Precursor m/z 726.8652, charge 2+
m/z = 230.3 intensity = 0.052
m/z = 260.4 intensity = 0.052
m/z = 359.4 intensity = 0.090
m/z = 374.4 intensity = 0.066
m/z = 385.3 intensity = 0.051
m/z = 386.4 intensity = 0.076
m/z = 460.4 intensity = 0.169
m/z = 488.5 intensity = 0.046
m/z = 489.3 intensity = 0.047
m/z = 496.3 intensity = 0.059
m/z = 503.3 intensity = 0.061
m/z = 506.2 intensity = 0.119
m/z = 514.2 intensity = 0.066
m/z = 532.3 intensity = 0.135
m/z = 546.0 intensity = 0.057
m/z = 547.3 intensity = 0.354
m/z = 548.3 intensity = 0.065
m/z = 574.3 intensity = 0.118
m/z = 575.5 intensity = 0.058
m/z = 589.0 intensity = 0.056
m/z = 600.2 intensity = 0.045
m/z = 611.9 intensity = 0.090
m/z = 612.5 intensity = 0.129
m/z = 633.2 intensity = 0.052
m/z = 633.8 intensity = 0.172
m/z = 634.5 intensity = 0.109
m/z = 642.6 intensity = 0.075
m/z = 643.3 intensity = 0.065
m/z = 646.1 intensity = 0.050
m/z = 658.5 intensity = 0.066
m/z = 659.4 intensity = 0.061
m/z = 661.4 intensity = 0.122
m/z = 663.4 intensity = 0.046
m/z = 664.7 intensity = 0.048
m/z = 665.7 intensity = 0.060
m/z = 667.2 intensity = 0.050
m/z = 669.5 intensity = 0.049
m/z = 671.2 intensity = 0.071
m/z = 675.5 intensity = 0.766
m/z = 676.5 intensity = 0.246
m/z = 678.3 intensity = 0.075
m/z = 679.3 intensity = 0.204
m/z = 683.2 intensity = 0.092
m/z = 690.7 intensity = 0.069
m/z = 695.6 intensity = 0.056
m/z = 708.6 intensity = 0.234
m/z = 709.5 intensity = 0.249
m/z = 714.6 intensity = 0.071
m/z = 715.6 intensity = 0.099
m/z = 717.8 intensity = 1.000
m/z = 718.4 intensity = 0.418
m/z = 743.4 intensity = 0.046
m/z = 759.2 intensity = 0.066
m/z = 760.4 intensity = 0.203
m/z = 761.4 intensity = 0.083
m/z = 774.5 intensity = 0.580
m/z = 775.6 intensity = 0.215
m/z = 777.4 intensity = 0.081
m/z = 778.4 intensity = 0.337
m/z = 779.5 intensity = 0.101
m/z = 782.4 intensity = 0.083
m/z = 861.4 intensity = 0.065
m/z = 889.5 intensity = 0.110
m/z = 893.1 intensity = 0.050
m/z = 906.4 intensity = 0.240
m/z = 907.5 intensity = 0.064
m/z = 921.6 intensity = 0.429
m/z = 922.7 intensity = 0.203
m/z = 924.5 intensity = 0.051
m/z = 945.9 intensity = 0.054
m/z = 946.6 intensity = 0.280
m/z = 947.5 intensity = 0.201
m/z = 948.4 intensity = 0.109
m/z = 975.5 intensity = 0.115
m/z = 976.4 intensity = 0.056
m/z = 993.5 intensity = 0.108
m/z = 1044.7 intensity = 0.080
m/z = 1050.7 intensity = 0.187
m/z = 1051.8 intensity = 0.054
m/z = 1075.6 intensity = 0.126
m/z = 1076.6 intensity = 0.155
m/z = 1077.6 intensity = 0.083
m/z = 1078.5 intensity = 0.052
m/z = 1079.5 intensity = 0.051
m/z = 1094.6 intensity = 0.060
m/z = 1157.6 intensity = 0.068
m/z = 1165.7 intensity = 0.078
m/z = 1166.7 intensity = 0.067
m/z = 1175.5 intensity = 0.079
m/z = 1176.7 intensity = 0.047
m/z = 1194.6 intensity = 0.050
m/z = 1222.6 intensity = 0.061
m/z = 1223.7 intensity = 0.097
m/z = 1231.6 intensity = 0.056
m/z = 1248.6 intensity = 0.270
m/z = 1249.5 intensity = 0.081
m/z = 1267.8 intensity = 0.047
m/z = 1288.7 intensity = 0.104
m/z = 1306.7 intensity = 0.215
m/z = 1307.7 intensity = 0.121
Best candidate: GETDEFVQSTVIK [99%]
Modified residues: none; Elemental formula: C63H101N15O24; Calculated monoisotopic mass: 1451.7144 Da; Precursor error: +1.0 ppm; Bonds covered: 11 of 12; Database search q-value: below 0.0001; Observed mass: 1451.716 Da; Order not fixed by the main ion series: G1-E2
Assignments: 717.8 -> precursor-H2O^2 | 675.5 -> y6 | 774.5 -> y7 | 921.6 -> y8 | 547.3 -> y5 | 778.4 -> b7 | 676.5 -> y6 M+1 | 906.4 -> b8 | 775.6 -> y7 M+1 | 1306.7 -> b12 | 679.3 -> b6 | 922.7 -> y8 M+1 | 760.4 -> b7-H2O | 1050.7 -> y9 | 633.8 -> y11^2 | 460.4 -> y4 | 532.3 -> b5 | 661.4 -> b6-H2O | 1307.7 -> b12 M+1 | 975.5 -> b9-H2O | 889.5 -> b8-NH3 | 993.5 -> b9 | 1288.7 -> b12-H2O | 779.5 -> b7 M+1 | 359.4 -> y3 | 761.4 -> b7-H2O M+1 | 1175.5 -> b11-H2O | 1165.7 -> y10 | 1166.7 -> y10 M+1 | 658.5 -> y6-NH3 | 514.2 -> b5-H2O | 548.3 -> y5 M+1 | 907.5 -> b8 M+1 | 1094.6 -> b10 | 1051.8 -> y9 M+1 | 260.4 -> y2 | 385.3 -> b4-H2O

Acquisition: The study's record names Bathymodiolus thermophilus and Bathymodiolus azoricus. Sample conditions: material: gill tissue. Digestion: trypsin. Low-resolution MS/MS; allow 0.5 m/z on fragment masses.